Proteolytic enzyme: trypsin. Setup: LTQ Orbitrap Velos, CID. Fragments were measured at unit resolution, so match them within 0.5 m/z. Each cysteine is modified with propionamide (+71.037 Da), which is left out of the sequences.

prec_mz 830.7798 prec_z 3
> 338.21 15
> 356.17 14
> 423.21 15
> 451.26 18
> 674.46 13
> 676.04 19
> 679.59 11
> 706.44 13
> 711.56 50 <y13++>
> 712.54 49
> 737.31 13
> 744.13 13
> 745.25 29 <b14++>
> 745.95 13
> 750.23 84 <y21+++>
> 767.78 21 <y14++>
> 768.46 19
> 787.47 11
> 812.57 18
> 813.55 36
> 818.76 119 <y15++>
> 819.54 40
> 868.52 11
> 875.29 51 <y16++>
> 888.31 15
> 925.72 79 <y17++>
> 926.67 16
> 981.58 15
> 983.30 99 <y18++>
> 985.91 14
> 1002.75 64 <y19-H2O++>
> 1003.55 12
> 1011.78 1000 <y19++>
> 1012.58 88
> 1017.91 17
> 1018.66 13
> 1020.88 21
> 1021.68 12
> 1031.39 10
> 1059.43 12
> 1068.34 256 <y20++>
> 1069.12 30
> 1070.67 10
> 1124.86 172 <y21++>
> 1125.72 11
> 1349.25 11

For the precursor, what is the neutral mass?
2489.318 Da = 3 × (m/z − 1.00728).

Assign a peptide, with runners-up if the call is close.
EILIGDTITLADHPAQQPLPGYK (very high)

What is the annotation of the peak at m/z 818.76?
The peak at m/z 818.76 is assigned to y15++, which represents the last 15 residues (TLADHPAQQPLPGYK), charge 2+.

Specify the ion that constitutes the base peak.
For m/z 1011.78, the assignment is y19++: the last 19 residues (GDTITLADHPAQQPLPGYK), charge 2+.

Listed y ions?
y13, y14, y15, y16, y17, y18, y19, y20 and y21.